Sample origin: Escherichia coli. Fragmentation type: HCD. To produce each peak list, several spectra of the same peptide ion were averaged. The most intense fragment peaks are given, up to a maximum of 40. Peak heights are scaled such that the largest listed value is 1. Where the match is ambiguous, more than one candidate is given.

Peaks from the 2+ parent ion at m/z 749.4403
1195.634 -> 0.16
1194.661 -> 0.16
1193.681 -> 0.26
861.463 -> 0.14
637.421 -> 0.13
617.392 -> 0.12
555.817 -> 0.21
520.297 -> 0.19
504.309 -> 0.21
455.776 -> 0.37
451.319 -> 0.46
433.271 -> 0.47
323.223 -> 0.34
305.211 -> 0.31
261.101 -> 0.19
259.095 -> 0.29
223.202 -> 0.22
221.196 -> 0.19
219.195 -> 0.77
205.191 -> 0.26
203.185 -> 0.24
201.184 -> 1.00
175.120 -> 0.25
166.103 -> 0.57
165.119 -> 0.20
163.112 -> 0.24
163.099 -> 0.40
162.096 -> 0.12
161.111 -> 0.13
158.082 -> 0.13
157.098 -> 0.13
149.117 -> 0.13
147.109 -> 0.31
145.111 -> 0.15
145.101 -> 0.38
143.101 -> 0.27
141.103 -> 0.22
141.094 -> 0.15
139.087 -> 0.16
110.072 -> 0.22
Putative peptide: (+304.21)-QALEDSVK(+304.21) - 90%
Mods: an iTRAQ 8-plex tag on the N-terminus and an iTRAQ 8-plex tag on K8 | Matched intensity: 17% | Protein: Asparagine synthetase B [glutamine-hydrolyzing] (asnB, P22106)
What each peak is: y1 at 451.32, y3 at 637.42, b1 at 433.27, b2 at 504.31, b3 at 617.39, b5 at 861.46, intact tag at 305.21